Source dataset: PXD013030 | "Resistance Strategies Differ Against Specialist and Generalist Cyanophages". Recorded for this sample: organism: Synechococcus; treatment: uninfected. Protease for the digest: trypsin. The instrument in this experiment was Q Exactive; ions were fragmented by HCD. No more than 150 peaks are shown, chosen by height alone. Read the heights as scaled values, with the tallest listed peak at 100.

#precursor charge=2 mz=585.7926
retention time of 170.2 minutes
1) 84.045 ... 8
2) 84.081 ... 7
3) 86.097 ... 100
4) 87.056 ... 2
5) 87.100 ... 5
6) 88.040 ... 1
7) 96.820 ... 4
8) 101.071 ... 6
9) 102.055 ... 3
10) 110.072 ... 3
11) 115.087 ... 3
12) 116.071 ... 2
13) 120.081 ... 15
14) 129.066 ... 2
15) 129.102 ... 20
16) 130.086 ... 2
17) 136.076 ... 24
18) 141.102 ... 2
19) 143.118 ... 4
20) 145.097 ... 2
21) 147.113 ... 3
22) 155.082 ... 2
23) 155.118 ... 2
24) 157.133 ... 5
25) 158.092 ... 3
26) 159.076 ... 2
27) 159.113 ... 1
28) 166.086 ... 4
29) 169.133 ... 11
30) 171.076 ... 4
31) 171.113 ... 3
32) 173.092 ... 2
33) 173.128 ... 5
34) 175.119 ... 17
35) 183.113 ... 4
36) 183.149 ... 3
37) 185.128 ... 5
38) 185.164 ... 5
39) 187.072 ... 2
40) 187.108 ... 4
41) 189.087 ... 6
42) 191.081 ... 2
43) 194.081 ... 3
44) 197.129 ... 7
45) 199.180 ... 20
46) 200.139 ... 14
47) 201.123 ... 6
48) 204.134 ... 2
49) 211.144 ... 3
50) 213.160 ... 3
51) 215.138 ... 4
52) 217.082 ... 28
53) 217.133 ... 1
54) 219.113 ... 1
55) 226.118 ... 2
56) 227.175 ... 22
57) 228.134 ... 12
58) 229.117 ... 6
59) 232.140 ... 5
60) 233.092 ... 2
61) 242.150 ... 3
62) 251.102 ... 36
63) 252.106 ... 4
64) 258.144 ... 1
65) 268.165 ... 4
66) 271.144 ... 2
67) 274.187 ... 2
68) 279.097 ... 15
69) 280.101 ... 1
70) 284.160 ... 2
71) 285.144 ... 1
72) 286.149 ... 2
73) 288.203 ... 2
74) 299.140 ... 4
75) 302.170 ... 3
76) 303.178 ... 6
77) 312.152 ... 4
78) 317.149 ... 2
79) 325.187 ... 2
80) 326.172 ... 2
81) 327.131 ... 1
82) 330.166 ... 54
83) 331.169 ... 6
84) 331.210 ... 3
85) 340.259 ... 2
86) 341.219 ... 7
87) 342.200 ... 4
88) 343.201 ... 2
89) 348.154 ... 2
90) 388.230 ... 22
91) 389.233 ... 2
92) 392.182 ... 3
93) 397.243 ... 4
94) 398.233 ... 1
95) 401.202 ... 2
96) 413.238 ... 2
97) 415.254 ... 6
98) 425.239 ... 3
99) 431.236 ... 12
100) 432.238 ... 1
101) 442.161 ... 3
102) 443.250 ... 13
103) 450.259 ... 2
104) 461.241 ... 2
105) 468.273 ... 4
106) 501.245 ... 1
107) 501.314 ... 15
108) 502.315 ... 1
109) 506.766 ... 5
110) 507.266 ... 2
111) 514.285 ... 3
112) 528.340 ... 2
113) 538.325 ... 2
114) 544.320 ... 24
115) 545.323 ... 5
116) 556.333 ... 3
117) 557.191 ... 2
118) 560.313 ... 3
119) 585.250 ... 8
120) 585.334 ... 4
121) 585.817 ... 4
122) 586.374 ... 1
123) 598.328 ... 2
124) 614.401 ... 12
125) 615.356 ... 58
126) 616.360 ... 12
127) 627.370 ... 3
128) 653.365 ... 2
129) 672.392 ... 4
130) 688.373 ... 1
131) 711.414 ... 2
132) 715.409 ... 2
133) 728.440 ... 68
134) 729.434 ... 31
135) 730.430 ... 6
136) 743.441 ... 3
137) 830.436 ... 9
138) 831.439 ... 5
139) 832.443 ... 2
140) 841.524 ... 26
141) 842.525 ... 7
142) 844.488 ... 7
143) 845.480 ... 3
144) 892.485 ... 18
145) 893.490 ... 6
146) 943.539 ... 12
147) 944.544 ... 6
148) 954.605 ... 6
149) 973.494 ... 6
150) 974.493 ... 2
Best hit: DYYDLLGVGR
Certainty: 99%
Lower-ranked matches: none
Calculated mass: 1169.5717 Da
Intensity explained: 30%
Neutral mass: 1169.571 Da
Fragment assignments: 175.119: y(1), 232.140: y(2), 331.210: y(3), 388.230: y(4), 501.314: y(5), 614.401: y(6), 729.434: y(7), 892.485: y(8), 279.097: b(2), 442.161: b(3), 557.191: b(4), 158.092: y(1)-NH3, 711.414: y(7)-H2O, 88.040: a(1), 251.102: a(2), 342.200: internal DLL, 392.182: internal YDL, 86.097: L/I immonium, 136.076: Y immonium, 87.100: L/I immonium M+1, 252.106: a(2) M+1, 280.101: b(2) M+1, 389.233: y(4) M+1, 502.315: y(5) M+1, 893.490: y(8) M+1